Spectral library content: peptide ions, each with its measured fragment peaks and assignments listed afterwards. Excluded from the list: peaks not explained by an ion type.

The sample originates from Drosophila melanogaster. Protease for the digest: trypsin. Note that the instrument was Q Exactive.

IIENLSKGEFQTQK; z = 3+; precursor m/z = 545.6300
- (120.081,8) immonium F
- (129.102,36) y1-H2O
- (130.086,9) y1-NH3
- (147.112,15) y1
- (199.180,100) a2
- (200.139,9) int. NL-CO
- (215.139,6) int. IE-CO
- (216.134,11) int. SK
- (226.082,11) int. EN-H2O
- (227.175,21) b2
- (228.134,5) int. NL
- (230.113,4) int. QT
- (243.133,9) int. IE
- (244.092,30) int. EN
- (257.160,5) y2-H2O
- (258.144,10) y2-NH3
- (275.171,6) y2
- (339.167,6) int. IEN-H2O
- (357.176,18) int. IEN
- (376.218,15) y3
- (444.208,3) int. ENLS
- (470.259,3) b4
- (483.256,5) y8++
- (487.253,3) y4-NH3
- (504.278,5) y4
- (526.772,8) y9++
- (583.315,8) y10++
- (631.826,4) y11-NH3++
- (640.335,15) y11++
- (651.343,11) y5
- (695.849,19) y12-H2O++
- (696.351,24) y12-H2O++ isotope
- (704.856,44) y12++
- (752.892,3) y13-NH3++
- (761.398,27) y13++
- (780.387,5) y6
- (819.393,4) y7-H2O
- (820.389,5) y7-NH3
- (837.408,42) y7
- (965.500,14) y8
- (1034.524,4) y9-H2O
- (1052.536,25) y9
- (1165.619,4) y10
Match confidence: confident, 99%